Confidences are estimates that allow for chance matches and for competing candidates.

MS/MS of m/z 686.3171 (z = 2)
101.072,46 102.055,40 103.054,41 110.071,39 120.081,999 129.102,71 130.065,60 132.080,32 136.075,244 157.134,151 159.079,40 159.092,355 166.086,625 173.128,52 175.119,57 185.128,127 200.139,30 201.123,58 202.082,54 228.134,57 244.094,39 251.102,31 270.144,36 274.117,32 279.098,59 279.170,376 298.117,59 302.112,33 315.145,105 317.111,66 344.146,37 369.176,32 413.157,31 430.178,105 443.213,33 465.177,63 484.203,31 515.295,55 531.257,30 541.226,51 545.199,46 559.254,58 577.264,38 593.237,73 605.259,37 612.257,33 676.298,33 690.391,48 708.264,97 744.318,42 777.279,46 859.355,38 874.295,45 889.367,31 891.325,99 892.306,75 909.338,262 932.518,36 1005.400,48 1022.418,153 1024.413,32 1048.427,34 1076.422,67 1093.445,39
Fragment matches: 166.086 = y1 +F; 279.170 = y2 +L; 279.098 = b2 +YD; 465.177 = b3 +W; 593.237 = b4 +Q; 708.264 = b5 +D; 909.338 = b7 +SN; 1022.418 = b8 +L; 1093.445 = b9 +A; 777.279 = b6-H2O; 891.325 = b7-H2O; 892.306 = b7-NH3; 1005.400 = b8-NH3; 1076.422 = b9-NH3; 251.102 = a2; 157.134 = int LA-CO; 185.128 = int LA; 200.139 = int NL-CO; 202.082 = int SN; 228.134 = int NL; 244.094 = int QD; 274.117 = int DW-CO; 302.112 = int DW; 315.145 = int WQ; 317.111 = int DSN; 545.199 = int DWQD; 101.072 = Imm-Q; 120.081 = Imm-F; 136.075 = Imm-Y; 159.092 = Imm-W
Match: YDWQDSNLALF
How sure: 0.99
Molecular formula: C64H86N14O20 | Calculated monoisotopic mass: 1370.6143 Da | Error: +3.9 ppm | Cleavages seen: 8 of 10 | Observed mass: 1370.620 Da

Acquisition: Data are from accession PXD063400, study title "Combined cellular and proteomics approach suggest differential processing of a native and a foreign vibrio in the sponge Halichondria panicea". Experimental condition: organism: Halichondria panicea; material: dissociated sponge cells. Digestion enzyme: trypsin. Instrument: Q Exactive Plus, HCD.